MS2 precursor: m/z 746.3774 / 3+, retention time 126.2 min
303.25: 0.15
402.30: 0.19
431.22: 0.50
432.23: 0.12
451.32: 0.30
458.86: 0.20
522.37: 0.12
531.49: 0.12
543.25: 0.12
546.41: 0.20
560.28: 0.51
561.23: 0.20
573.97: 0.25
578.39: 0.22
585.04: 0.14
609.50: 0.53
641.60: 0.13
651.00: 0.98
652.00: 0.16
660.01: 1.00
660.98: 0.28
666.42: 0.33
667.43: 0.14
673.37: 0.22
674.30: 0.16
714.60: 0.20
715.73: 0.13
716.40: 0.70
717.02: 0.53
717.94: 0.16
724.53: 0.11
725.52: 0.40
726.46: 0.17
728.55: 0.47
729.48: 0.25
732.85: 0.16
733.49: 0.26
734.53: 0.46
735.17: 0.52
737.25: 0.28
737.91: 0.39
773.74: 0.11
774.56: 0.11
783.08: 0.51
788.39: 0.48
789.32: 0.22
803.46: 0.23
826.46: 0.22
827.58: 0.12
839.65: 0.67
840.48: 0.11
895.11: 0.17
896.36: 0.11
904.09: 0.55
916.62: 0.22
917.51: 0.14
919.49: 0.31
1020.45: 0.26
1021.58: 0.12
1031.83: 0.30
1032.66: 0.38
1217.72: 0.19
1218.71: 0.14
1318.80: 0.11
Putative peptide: [+304.2071]-LQQELDDATMDLEQQR
Probability correct: 0.99
Mods: a TMTpro tag on the N-terminus
Elemental formula: C86[13C]7H154N24[15N]2O35S
Mass error: +6.1 ppm
Intensity explained: 56%
Cleavages seen: 10 of 15
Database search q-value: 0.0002
Taxon: Homo sapiens
Residues whose order the peaks leave open: L1-E4, Q15-R16
Fragment ions: y(2) = 303.25 | y(3) = 431.22 | y(3) M+1 = 432.23 | y(4)-NH3 = 543.25 | y(9)^2+ or b(2) = 546.41 | y(4) = 560.28 | y(4) M+1 = 561.23 | b(7)^2+ = 573.97 | b(8)^2+ = 609.50 | b(9)-H2O^2+ = 651.00 | b(9)^2+ = 660.01 | y(5) = 673.37 | b(10)-H2O^2+ = 716.40 | b(10)^2+ = 725.52 | b(11)^2+ = 783.08 | y(6) = 788.39 | y(6) M+1 = 789.32 | b(4) = 803.46 | b(12)^2+ = 839.65 | b(13)-H2O^2+ = 895.11 | b(13)^2+ = 904.09 | b(5) = 916.62 | b(5) M+1 = 917.51 | y(7) = 919.49 | y(8) = 1020.45 | y(8) M+1 = 1021.58 | b(8) = 1217.72 | b(8) M+1 = 1218.71 | b(9) = 1318.80

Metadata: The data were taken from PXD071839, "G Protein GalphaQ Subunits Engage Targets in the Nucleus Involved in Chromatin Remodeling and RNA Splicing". The sample originates from Homo sapiens. Sample details: strain: HEK293A; material: cells; extract: streptavidin pulldown of biotinylated proteins; multiplexed conditions: Galphaq(Q209L)-TurboID, Galphaq(wild type)-TurboID, TurboID-CaaX control. The protease used was trypsin. Setup: Orbitrap Fusion, CID. MS2 resolution: low (0.5 m/z tolerance).